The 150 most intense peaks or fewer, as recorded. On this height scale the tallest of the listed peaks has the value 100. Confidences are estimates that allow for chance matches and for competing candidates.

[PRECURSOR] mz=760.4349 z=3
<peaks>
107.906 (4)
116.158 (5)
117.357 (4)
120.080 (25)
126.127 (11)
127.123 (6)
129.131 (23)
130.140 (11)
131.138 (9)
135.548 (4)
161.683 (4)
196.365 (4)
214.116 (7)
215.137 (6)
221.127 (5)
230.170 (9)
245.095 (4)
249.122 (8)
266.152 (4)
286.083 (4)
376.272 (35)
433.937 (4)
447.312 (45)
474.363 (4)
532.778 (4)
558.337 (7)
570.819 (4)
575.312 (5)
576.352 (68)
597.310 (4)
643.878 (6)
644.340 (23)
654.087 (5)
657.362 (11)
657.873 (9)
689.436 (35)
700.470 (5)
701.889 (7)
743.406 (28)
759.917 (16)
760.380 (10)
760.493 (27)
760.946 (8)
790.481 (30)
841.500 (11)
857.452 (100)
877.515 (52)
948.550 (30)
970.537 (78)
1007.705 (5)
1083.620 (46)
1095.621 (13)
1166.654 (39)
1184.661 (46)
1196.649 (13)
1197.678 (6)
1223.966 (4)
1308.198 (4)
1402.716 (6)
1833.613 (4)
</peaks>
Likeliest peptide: (+229.16)-SPTEVNLLTFASTLEAK(+229.16) (almost certain, 99%)
Formula: C97[13C]8H173N21[15N]2O32
Precursor error: +0.1 ppm
Bond coverage: 13 of 16
From protein: Prominin-1 (Prom1, O54990)
Protein positions: 643-659
Organism: Mus musculus
Observed mass: 2278.283 Da
Annotated peaks: 857.452 is b(6); 970.537 is b(7); 576.352 is y(3); 877.515 is y(6); 1184.661 is b(9); 1083.620 is b(8); 447.312 is y(2); 1166.654 is b(9)-H2O; 376.272 is y(1); 689.436 is y(4); 948.550 is y(7); 790.481 is y(5); 743.406 is b(5); 120.080 is F immonium; 129.131 is reporter; 644.340 is b(4); 1095.621 is y(8); 126.127 is reporter; 130.140 is reporter; 230.170 is whole tag; 131.138 is reporter; 249.122 is internal-TF; 214.116 is internal-VN; 558.337 is y(3)-H2O; 127.123 is reporter; 215.137 is internal-LT; 221.127 is internal-TF-CO

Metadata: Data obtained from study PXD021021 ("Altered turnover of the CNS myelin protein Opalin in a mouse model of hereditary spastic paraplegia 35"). The sample was sourced from Mus musculus. Recorded for this sample: material: brain myelin; mixed conditions: wild type and FA2H knockout at 6, 13 and 17 months. The proteins were cleaved with trypsin. Recorded on LTQ Orbitrap Velos. Processing: isotope clusters collapsed and converted to charge 1; other peaks left as measured.